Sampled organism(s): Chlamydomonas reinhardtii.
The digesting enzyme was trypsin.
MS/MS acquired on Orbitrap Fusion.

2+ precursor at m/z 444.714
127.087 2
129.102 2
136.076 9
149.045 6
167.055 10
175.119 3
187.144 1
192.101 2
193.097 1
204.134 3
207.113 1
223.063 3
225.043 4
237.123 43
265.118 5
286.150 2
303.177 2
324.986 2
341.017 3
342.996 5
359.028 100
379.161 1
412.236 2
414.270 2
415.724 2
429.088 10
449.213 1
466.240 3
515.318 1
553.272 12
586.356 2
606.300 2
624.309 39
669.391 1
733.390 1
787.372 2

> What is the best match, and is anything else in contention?
* TYASYGAR [high]

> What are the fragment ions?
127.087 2 ?
129.102 2 ?
136.076 9 immonium Y
149.045 6 ?
167.055 10 ?
175.119 3 y1
187.144 1 ?
192.101 2 ?
193.097 1 ?
204.134 3 ?
207.113 1 ?
223.063 3 ?
225.043 4 ?
237.123 43 a2
265.118 5 b2
286.150 2 y3-NH3
303.177 2 y3
324.986 2 ?
341.017 3 ?
342.996 5 ?
359.028 100 ?
379.161 1 internal ASYG
412.236 2 ?
414.270 2 ?
415.724 2 ?
429.088 10 ?
449.213 1 y4-NH3
466.240 3 y4
515.318 1 ?
553.272 12 y5
586.356 2 ?
606.300 2 y6-H2O
624.309 39 y6
669.391 1 ?
733.390 1 ?
787.372 2 y7